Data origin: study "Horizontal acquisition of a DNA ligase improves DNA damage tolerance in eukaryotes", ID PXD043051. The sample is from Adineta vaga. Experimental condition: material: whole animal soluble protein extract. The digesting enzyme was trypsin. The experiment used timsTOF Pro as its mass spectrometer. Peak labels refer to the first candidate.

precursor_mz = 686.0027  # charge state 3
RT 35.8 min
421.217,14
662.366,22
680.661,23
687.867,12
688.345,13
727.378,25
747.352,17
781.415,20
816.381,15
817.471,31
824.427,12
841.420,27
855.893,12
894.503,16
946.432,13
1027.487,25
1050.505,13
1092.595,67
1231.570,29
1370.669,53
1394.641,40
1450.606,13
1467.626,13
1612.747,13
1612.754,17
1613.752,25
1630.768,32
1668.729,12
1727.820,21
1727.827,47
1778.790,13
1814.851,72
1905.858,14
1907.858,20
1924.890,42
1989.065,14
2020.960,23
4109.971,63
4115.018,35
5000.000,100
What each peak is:
421.217: y7²⁺
662.366: b6
727.378: y6
747.352: y13²⁺
841.420: y7
855.893: y15-NH3²⁺
1027.487: y9
1231.570: y11
1394.641: y12
1612.754: y14-H2O
1613.752: y14-NH3
1630.768: y14
1727.820: y15
1778.790: b16-H2O
1814.851: y16
1924.890: y17-H2O
Proposed peptide: LQSPHVYGFGENNHDTLK (99%)
Elemental formula: C91H134N26O29 | Monoisotopic mass: 2054.9810 Da | Error: +2.6 ppm | Share of listed intensity explained: 40% | Backbone bonds with an ion: 9 of 17 | Residues whose order the peaks leave open: L1-Q2, G8-F9, G10-E11, N13-K18